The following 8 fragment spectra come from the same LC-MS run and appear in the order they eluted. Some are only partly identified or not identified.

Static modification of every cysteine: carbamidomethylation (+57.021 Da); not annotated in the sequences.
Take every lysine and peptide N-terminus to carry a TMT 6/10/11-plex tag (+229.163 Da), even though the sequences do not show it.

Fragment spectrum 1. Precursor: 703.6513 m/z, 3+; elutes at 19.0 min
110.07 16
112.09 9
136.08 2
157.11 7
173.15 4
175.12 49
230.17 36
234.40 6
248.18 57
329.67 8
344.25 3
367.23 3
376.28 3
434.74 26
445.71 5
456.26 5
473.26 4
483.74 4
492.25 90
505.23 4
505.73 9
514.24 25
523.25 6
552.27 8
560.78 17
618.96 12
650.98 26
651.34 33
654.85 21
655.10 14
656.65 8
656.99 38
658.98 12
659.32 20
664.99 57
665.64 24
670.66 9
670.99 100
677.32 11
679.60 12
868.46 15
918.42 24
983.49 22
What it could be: {"HRVMDDHYS[+79.9663]PDRDR via the M+1 peak": "70%"}
Ion assignments: Imm-H at 110.07; Imm-R-NH3 at 112.09; Imm-Y at 136.08; y1 at 175.12; whole tag at 230.17; y5++ at 329.67; b1 at 367.23; b5++ at 434.74; y7-H3PO4++ at 445.71; b6-NH3++ at 483.74; b6++ at 492.25; y8-H3PO4++ at 514.24; b7-NH3++ at 552.27; b7++ at 560.78; parent-H3PO4+++ at 670.66; parent-H3PO4+++ 13C at 670.99; b5 at 868.46; b13-H3PO4++ at 918.42; b6 at 983.49

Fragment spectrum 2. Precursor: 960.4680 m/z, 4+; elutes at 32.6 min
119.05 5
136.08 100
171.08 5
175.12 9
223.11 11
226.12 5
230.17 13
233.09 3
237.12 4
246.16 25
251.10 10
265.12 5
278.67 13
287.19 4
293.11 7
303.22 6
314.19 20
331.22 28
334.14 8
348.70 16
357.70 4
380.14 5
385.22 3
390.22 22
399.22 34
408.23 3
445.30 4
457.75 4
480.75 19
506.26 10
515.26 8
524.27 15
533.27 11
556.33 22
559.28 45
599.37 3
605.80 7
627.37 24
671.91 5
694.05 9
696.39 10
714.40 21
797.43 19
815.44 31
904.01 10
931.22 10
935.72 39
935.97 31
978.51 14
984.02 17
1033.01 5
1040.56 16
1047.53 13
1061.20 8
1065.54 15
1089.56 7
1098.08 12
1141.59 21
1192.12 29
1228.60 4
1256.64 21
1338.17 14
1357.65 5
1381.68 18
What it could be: {"TPQASTYSYETSDLCYTAEKKS[+79.9663]PSEAR via the M+1 peak": "98%"}
Share of listed intensity explained: 74%
Backbone bonds with an ion: 14 of 26
Ion assignments: Imm-Y at 136.08; y1 at 175.12; y4-NH3++ at 223.11; int. PQ at 226.12; whole tag at 230.17; int. YS-H2O at 233.09; int. TY-CO at 237.12; y2 at 246.16; int. YS at 251.10; int. TY at 265.12; int. YE at 293.11; a1 at 303.22; b1 at 331.22; int. SYE at 380.14; b3 at 556.33; y5 at 559.28; a4 at 599.37; b4 at 627.37; y8-H3PO4++ at 671.91; b5-H2O at 696.39; b5 at 714.40; b6-H2O at 797.43; b6 at 815.44; y12-H3PO4++ at 904.01; parent-H3PO4++++ at 935.72; parent-H3PO4++++ 13C at 935.97; b7 at 978.51; y13-H3PO4++ at 984.02; y13++ at 1033.01; y14-H3PO4++ at 1040.56; b8-H2O at 1047.53; b8 at 1065.54; y14++ at 1089.56; y15-H3PO4++ at 1098.08; y16-H3PO4++ at 1141.59; y17-H3PO4++ at 1192.12; b9 at 1228.60; y18-H3PO4++ at 1256.64; y19-H3PO4++ at 1338.17; b10 at 1357.65; y20-H3PO4++ at 1381.68

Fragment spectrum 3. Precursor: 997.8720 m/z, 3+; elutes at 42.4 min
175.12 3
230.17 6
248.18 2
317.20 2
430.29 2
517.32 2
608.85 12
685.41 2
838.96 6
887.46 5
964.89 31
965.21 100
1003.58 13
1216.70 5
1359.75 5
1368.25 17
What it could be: {"SLSVS[+79.9663]SDFLGKDKPVSCGLAR via the M+1 peak": "60%", "SLSVSS[+79.9663]DFLGKDKPVSCGLAR via the M+1 peak": "25%"}
The fragments leave the site open.
Ion assignments, taking the likeliest candidate: y1 at 175.12; whole tag at 230.17; b1 at 317.20; b2 at 430.29; b3 at 517.32; y9++ at 608.85; b5-H3PO4 at 685.41; b12-H3PO4++ at 838.96; b7-H3PO4 at 887.46; y14++ at 1003.58; y9 at 1216.70; b20-H3PO4++ at 1359.75

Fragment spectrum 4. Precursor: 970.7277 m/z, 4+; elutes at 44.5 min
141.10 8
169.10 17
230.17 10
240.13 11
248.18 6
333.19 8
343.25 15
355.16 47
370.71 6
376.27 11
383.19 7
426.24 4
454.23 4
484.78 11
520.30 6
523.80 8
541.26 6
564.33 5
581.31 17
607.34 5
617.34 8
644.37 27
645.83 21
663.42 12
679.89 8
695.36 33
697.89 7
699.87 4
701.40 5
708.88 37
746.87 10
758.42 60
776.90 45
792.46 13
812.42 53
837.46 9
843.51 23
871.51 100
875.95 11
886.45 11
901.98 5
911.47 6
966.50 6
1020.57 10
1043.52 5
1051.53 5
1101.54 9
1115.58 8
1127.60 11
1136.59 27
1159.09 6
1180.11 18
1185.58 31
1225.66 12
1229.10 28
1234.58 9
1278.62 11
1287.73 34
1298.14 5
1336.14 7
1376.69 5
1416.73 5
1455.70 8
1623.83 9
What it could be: {"LPSSSGLPAADVSPATAEEPLS[+79.9663]PST[+79.9663]PTRRPPFTR via the M+1 peak": "50%", "LPSSSGLPAADVSPATAEEPLS[+79.9663]PS[+79.9663]TPTRRPPFTR via the M+1 peak": "35%"}
The fragments leave the site open.
Ion assignments, taking the likeliest candidate: whole tag at 230.17; int. PAA at 240.13; b1 at 343.25; int. PAAD at 355.16; int. PAADV at 454.23; int. PAADVS at 541.26; y9++ at 564.33; y5 at 617.34; y10-H2O++ at 645.83; y12-H3PO4++ at 697.89; b5 at 701.40; y12++ at 746.87; b6 at 758.42; a7 at 843.51; b7 at 871.51; y15-H3PO4++ at 886.45; y19-H3PO4++ at 1101.54; y21-H3PO4++ at 1185.58; b11 at 1225.66; y22-H3PO4++ at 1229.10; y21++ at 1234.58; y23-H3PO4++ at 1278.62; y24-H3PO4++ at 1336.14; y27-H3PO4++ at 1455.70

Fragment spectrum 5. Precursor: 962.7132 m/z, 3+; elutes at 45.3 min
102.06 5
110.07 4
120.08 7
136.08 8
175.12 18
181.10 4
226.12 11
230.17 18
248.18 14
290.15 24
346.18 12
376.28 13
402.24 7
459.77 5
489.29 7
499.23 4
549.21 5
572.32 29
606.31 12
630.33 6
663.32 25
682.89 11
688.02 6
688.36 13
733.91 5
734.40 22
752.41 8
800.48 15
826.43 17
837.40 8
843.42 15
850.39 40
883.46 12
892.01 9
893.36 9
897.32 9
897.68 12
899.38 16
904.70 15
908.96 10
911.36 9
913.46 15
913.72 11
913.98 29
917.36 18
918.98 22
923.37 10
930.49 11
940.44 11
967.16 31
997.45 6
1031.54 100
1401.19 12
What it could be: {"GFGDGYNGY[+79.9663]GGGPGGGN[+0.9840]FGGS[+79.9663]PGYGGGR via the M+1 peak": "50%", "GFGDGYNGY[+79.9663]GGGPGGGNFGGS[+79.9663]PGYGGGR via the M+2 peak": "5%"}
A deamidated peptide is hard to tell from a heavier isotope of the unmodified one.
Ion assignments, taking the likeliest candidate: Imm-F at 120.08; Imm-Y at 136.08; y1 at 175.12; whole tag at 230.17; y4 at 346.18; b4 at 606.31; b5 at 663.32; b7 at 940.44; b8 at 997.45

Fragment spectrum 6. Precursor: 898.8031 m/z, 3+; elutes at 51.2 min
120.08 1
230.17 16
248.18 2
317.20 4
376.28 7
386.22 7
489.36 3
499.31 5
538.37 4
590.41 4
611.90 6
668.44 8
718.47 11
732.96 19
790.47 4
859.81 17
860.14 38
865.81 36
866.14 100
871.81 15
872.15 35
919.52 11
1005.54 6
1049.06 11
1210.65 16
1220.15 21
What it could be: {"SS[+79.9663]LSGDEEDELFKGATLK via the M+1 peak": "95%"}
Share of listed intensity explained: 61%
Backbone bonds with an ion: 13 of 17
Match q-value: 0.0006
Ion assignments: Imm-F at 120.08; b1 at 317.20; y1 at 376.28; b2-H3PO4 at 386.22; y2 at 489.36; b3-H3PO4 at 499.31; y6++ at 538.37; y3 at 590.41; y7++ at 611.90; y8++ at 668.44; y5 at 718.47; y9++ at 732.96; y10++ at 790.47; parent-H3PO4+++ at 865.81; parent-H3PO4+++ 13C at 866.14; y12++ at 919.52; y14++ at 1005.54; y15++ at 1049.06

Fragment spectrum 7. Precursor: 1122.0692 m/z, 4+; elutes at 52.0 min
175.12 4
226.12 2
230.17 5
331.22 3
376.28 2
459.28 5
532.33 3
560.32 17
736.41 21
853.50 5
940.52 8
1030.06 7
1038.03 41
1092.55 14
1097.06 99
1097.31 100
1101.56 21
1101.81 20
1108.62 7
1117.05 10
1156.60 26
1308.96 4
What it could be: {"TQTPPVSPAPQPTEERLPSS[+79.9663]PVYEDAASFKAELSYR via the M+1 peak": "85%"}
Share of listed intensity explained: 60%
Backbone bonds with an ion: 10 of 35
Ion assignments: y1 at 175.12; int. PQ at 226.12; whole tag at 230.17; b1 at 331.22; b2 at 459.28; a3 at 532.33; b3 at 560.32; y11++ at 736.41; b6 at 853.50; b7 at 940.52; b17++ at 1030.06; y16++ at 1038.03; parent-H3PO4++++ at 1097.31; b9 at 1108.62; b20-H3PO4++ at 1156.60

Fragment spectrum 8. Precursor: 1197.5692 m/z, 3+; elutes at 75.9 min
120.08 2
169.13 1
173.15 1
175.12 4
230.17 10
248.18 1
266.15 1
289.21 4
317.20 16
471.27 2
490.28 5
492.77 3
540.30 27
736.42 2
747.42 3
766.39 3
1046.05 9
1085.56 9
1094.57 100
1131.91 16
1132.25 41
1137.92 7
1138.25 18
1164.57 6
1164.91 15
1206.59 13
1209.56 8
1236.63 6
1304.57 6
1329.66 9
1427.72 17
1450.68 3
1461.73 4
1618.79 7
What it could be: {"SPGS[+79.9663]PVGEGTGS[+79.9663]PPKWQIGEQEFEALMR via the M+1 peak": "85%"}
Share of listed intensity explained: 73%
Backbone bonds with an ion: 10 of 27
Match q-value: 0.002
Ion assignments: Imm-F at 120.08; y1 at 175.12; whole tag at 230.17; a1 at 289.21; b1 at 317.20; b3 at 471.27; y4 at 490.28; b4-H3PO4 at 540.30; b6-H3PO4 at 736.42; y6 at 766.39; y15++ at 1046.05; y16-H2O++ at 1085.56; y16++ at 1094.57; parent-H3PO4+++ at 1164.57; parent-H3PO4+++ 13C at 1164.91; y18++ at 1206.59; y10 at 1209.56; y20-H3PO4++ at 1236.63; b12-H3PO4 at 1304.57; y22-H3PO4++ at 1329.66; y24-H3PO4++ at 1427.72; y12 at 1450.68

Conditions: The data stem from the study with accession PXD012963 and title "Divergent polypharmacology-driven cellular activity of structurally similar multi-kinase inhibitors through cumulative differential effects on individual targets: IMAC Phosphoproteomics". Sample source (organism): Homo sapiens. Sample details: strain: NCI-H1155; material: cells; health: lung cancer cell line; dose: 1 µM; time: 3 h; extract: IMAC phosphopeptide enrichment; tmt channels: DMSO vehicle, foretinib, cabozantinib (duplicates each). The proteins underwent trypsin digestion. The mass spectrometer was Q Exactive.